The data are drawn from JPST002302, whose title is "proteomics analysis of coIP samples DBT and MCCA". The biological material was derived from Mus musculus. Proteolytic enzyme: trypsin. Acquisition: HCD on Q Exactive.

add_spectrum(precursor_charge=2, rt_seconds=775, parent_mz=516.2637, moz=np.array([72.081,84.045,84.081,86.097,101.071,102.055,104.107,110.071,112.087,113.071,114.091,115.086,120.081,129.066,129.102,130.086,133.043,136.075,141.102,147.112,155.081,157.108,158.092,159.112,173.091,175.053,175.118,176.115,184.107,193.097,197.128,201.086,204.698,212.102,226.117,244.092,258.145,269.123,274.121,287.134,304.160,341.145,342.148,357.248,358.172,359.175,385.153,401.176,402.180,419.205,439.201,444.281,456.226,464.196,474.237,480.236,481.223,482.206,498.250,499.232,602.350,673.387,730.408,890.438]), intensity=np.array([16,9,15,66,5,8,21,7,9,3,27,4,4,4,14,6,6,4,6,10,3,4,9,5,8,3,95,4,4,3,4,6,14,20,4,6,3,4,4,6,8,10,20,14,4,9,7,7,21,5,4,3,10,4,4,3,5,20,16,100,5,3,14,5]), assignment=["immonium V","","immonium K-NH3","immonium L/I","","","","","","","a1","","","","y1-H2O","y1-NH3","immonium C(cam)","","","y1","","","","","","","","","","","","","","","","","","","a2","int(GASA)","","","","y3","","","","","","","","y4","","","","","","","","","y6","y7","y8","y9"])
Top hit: [+42.0106]-VC[+57.0215]GASASPLK (confidence 75%)
Neutral mass: 1030.513 Da